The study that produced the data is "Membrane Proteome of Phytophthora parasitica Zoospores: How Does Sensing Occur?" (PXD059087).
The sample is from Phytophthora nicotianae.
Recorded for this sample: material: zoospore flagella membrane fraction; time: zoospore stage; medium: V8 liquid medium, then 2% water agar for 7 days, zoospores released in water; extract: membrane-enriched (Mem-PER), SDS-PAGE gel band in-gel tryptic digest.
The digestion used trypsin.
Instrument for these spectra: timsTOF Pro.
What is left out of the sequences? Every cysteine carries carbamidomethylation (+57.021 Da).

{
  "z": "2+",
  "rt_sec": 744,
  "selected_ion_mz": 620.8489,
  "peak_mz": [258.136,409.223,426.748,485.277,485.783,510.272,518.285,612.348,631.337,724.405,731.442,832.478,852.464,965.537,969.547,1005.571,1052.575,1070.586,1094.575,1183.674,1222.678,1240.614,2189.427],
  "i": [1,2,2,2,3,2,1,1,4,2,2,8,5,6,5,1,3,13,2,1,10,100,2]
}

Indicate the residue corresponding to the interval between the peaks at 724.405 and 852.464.
Measured gap 128.059 versus residue mass 128.059: a match to glutamine (Q).

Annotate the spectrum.
409.223 b4, 485.277 y8^2, 510.272 b5, 612.348 precursor-NH3^2, 724.405 b7, 731.442 y6, 832.478 y7, 852.464 b8, 965.537 b9, 969.547 y8, 1052.575 y9-H2O, 1070.586 y9, 1094.575 b10, 1183.674 y10

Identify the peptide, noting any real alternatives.
GITHTTIQIEK, firm

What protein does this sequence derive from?
Cation diffusion facilitator family transporter (L914_09089, W2NBE5), residues 370 to 380 (shared; other genes: 3).

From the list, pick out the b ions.
b4, b5, b7, b8, b9 and b10.

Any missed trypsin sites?
No, none.

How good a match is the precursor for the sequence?
That is an error of +0.8 ppm, since the calculated m/z is 620.8484.